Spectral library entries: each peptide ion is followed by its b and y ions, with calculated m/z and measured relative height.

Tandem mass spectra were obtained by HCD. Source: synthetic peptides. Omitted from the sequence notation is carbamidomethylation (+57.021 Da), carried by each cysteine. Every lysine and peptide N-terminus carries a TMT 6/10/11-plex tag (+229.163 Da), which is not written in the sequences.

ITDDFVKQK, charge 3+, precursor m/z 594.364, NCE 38
343.254,0.350 <b1> | 376.276,0.300 <y1> | 431.300,0.150 <y3^2+> | 444.302,0.090 <b2> | 480.834,0.110 <y4^2+> |
504.334,0.290 <y2> | 554.368,1.000 <y5^2+> | 559.329,0.430 <b3> | 611.882,0.500 <y6^2+> | 639.379,0.170 <b7^2+> |
669.395,0.100 <y7^2+> | 674.356,0.640 <b4> | 703.408,0.080 <b8^2+> | 719.919,0.490 <y8^2+> | 821.424,0.140 <b5> |
861.592,0.090 <y3> | 920.493,0.100 <b6> | 1107.729,0.020 <y5>

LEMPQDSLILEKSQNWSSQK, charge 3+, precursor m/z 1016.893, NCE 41
343.254,0.330 <b1> | 376.276,0.250 <y1> | 472.297,1.000 <b2> | 504.334,0.090 <y2> | 591.366,0.140 <y3> |
603.337,0.400 <b3> | 678.398,0.150 <y4> | 700.390,0.020 <b4> | 775.938,0.020 <y9^2+> | 828.449,0.030 <b5> |
840.459,0.010 <y10^2+> | 864.478,0.060 <y5> | 943.476,0.120 <b6> | 953.544,0.010 <y12^2+> | 978.521,0.050 <y6> |
1030.508,0.070 <b7> | 1053.602,0.020 <y14^2+> | 1106.579,0.020 <y7> | 1143.592,0.050 <b8> | 1193.611,0.050 <y8> |
1256.676,0.030 <b9> | 1369.760,0.010 <b10>

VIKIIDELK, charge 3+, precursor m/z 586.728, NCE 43
329.239,1.000 <b1> | 376.276,0.730 <y1> | 400.294,0.980 <b3^2+> | 442.323,0.370 <b2> | 456.836,0.580 <b4^2+> |
489.360,0.370 <y2> | 513.378,0.240 <b5^2+> | 570.891,0.950 <b6^2+> | 618.402,0.570 <y3> | 635.413,0.360 <b7^2+> |
658.931,0.160 <y7^2+> | 691.955,0.090 <b8^2+> | 715.473,0.240 <y8^2+> | 733.429,0.350 <y4> | 799.581,0.070 <b3> |
846.513,0.290 <y5> | 912.665,0.050 <b4> | 959.597,0.140 <y6> | 1140.776,0.010 <b6>

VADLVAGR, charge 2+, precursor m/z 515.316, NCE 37
175.119,0.560 <y1> | 232.140,0.100 <y2> | 303.178,0.110 <y3> | 329.239,0.330 <b1> | 400.276,0.130 <b2> |
402.246,0.100 <y4> | 628.387,1.000 <b4> | 630.357,0.150 <y6> | 701.394,0.560 <y7> | 727.455,0.590 <b5> |
798.492,0.270 <b6>

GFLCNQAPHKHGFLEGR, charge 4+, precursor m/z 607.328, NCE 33
175.119,0.030 <y1> | 232.140,0.150 <y2> | 408.212,0.050 <y7^2+> | 434.260,0.120 <b2> | 437.249,0.030 <y9^3+> |
469.600,0.360 <y10^3+> | 474.267,0.020 <y4> | 493.279,0.040 <y11^3+> | 537.966,0.070 <b10^3+> | 547.344,0.270 <b3> |
573.980,0.010 <y13^3+> | 583.652,0.070 <b11^3+> | 586.841,0.110 <y8^2+> | 602.659,0.010 <b12^3+> | 621.336,0.030 <y5> |
627.323,0.010 <y14^3+> | 627.816,0.020 <b9^2+> | 651.682,0.020 <b13^3+> | 655.370,0.120 <y9^2+> | 678.357,0.100 <y6> |
689.377,0.020 <b14^3+> | 703.896,1.000 <y10^2+> | 707.375,0.150 <b4> | 732.391,0.120 <b15^3+> | 739.415,0.170 <y11^2+> |
751.398,0.030 <b16^3+> | 803.444,0.030 <y12^2+> | 806.445,0.010 <b10^2+> | 815.416,0.070 <y7> | 821.418,0.090 <b5> |
860.466,0.030 <y13^2+> | 949.476,0.060 <b6> | 1020.513,0.070 <b7>

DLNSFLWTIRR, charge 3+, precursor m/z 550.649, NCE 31
175.119,0.930 <y1> | 222.656,0.040 <y3^2+> | 273.180,0.110 <y4^2+> | 331.220,0.070 <y2> | 345.197,0.160 <b1> |
366.219,0.350 <y5^2+> | 422.761,0.150 <y6^2+> | 444.304,0.170 <y3> | 458.281,0.100 <b2> | 496.295,0.070 <y7^2+> |
539.811,0.050 <y8^2+> | 545.352,0.240 <y4> | 572.324,0.270 <b3> | 596.833,0.070 <y9^2+> | 653.375,0.470 <y10^2+> |
659.356,0.790 <b4> | 731.431,0.440 <y5> | 738.414,1.000 <b10^2+> | 806.425,0.830 <b5> | 844.515,0.110 <y6> |
919.509,0.640 <b6> | 1105.588,0.060 <b7>

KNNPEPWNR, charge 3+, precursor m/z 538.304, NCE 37
175.119,0.330 <y1> | 286.651,0.030 <y4^2+> | 289.162,0.040 <y2> | 294.218,0.100 <b1^2+> | 351.239,0.170 <b2^2+> |
399.698,0.020 <y6^2+> | 408.261,0.730 <b3^2+> | 456.787,0.090 <b4^2+> | 475.241,0.030 <y3> | 521.308,1.000 <b5^2+> |
569.835,0.180 <b6^2+> | 572.294,0.840 <y4> | 587.428,0.030 <b1> | 662.874,0.110 <b7^2+> | 701.337,0.040 <y5> |
701.471,0.040 <b2> | 719.896,0.230 <b8^2+> | 798.389,0.420 <y6> | 815.514,0.100 <b3> | 912.432,0.060 <y7> |
1026.475,0.100 <y8> | 1041.609,0.060 <b5>

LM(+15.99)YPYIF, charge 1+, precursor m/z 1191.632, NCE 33
279.170,0.088 <y2> | 343.254,0.930 <b1> | 490.290,1.000 <b2> | 539.286,0.246 <y4> | 653.353,0.737 <b3> |
702.350,0.105 <y5> | 750.406,0.088 <b4> | 913.469,0.404 <b5> | 1026.553,0.228 <b6>

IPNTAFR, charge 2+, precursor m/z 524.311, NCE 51
175.119,0.820 <y1> | 322.187,0.110 <y2> | 343.254,1.000 <b1> | 393.224,0.080 <y3> | 440.307,0.030 <b2> |
494.272,0.070 <y4> | 554.350,0.310 <b3> | 608.315,0.060 <y5> | 655.398,0.080 <b4> | 705.368,0.230 <y6>

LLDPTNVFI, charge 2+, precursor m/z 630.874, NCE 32
132.102,0.040 <y1> | 279.170,0.500 <y2> | 343.254,0.040 <b1> | 456.338,0.080 <b2> | 571.365,0.790 <b3> |
668.418,0.030 <b4> | 769.466,0.170 <b5> | 883.509,1.000 <b6> | 982.577,0.420 <b7> | 1129.646,0.020 <b8>

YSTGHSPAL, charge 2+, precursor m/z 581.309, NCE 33
132.102,0.010 <y1> | 203.139,0.100 <y2> | 300.192,1.000 <y3> | 387.224,0.220 <y4> | 388.200,0.340 <b5^2+> |
393.234,0.050 <b1> | 431.716,0.660 <b6^2+> | 480.243,0.250 <b7^2+> | 515.761,0.460 <b8^2+> | 524.283,0.010 <y5> |
581.304,0.970 <y6> | 638.335,0.330 <b4> | 775.394,0.450 <b5> | 862.426,0.790 <b6>

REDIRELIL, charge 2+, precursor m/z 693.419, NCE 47
132.102,0.159 <y1> | 245.186,0.159 <y2> | 372.216,0.091 <b4^2+> | 386.271,0.409 <b1> | 450.267,0.341 <b5^2+> |
487.313,0.148 <y4> | 500.787,0.239 <y8^2+> | 514.788,0.193 <b6^2+> | 515.314,0.193 <b2> | 571.330,0.057 <b7^2+> |
630.341,0.989 <b3> | 643.414,0.682 <y5> | 743.425,0.205 <b4> | 756.498,1.000 <y6> | 871.525,0.080 <y7> |
1000.567,0.057 <y8>